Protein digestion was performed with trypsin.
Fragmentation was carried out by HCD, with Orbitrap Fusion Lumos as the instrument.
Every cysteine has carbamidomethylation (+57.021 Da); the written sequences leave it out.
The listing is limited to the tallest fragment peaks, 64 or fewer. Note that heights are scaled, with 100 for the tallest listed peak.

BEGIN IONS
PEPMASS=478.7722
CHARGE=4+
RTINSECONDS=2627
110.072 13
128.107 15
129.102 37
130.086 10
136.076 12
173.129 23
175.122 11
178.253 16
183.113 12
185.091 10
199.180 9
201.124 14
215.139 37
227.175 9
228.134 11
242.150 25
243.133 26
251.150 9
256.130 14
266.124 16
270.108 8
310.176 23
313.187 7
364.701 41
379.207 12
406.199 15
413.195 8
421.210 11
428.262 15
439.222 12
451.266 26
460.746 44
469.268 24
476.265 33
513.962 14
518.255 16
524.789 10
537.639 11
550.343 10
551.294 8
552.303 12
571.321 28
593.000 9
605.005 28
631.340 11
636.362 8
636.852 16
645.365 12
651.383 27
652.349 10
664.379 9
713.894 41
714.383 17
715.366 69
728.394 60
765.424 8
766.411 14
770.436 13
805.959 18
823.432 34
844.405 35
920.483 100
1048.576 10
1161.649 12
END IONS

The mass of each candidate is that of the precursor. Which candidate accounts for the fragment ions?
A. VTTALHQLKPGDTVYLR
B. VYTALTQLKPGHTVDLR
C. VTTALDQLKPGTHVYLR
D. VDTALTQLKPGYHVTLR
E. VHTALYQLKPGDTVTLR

Pick A, VTTALHQLKPGDTVYLR.

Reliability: very high
Explained peaks: 110.07: imm H, 136.08: imm Y, 173.13: a2, 175.12: y1, 183.11: b2-H2O, 201.12: b2, 242.15: internal QL, 251.15: internal LH, 266.12: internal HQ, 270.11: internal PGD, 379.21: internal LHQ, 451.27: y3, 460.75: y8^2, 476.27: y12^3, 513.96: y13^3, 524.79: y9^2, 537.64: y14^3, 571.32: y15^3, 605.01: y16^3, 636.36: y11-H2O^2, 636.85: y11-NH3^2, 645.37: y11^2, 651.38: y5, 713.89: y12^2, 766.41: y6, 770.44: y13^2, 805.96: y14^2, 823.43: y7, 920.48: y8, 1048.58: y9
Apparently also in the isolation window: LEYIEYK [z=2] - 243.13: b2, 310.18: y2, 406.20: b3, 439.22: y3, 552.30: y4, 715.37: y5, 844.41: y6